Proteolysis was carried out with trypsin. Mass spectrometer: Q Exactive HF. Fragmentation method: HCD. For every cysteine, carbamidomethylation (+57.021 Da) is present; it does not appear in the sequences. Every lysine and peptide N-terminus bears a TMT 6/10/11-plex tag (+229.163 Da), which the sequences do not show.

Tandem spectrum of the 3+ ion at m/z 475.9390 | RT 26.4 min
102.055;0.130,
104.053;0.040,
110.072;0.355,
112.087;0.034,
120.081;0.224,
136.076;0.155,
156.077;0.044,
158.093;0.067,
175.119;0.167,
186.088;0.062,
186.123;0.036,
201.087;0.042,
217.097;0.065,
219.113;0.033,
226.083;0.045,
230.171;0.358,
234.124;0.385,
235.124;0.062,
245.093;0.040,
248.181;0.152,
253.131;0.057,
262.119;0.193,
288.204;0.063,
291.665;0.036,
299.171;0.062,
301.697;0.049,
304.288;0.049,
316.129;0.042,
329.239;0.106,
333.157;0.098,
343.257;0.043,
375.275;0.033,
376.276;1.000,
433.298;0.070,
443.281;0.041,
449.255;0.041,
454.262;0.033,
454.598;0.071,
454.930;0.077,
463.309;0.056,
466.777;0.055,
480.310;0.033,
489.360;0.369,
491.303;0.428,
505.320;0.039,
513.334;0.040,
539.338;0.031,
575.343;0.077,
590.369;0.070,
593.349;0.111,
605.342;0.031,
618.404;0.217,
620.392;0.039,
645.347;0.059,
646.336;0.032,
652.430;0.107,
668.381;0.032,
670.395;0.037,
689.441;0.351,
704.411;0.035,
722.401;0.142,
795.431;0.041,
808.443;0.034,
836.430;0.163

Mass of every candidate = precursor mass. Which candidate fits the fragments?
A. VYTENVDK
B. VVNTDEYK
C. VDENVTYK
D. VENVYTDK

A, that is, VYTENVDK.

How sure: 99%
Labelled peaks: 102.055 Imm-E | 136.076 Imm-Y | 230.171 tag ion | 329.239 b1 | 376.276 y1 | 491.303 y2 | 575.343 b3-H2O | 590.369 y3 | 593.349 b3 | 704.411 y4 | 722.401 b4 | 808.443 a5 | 836.430 b5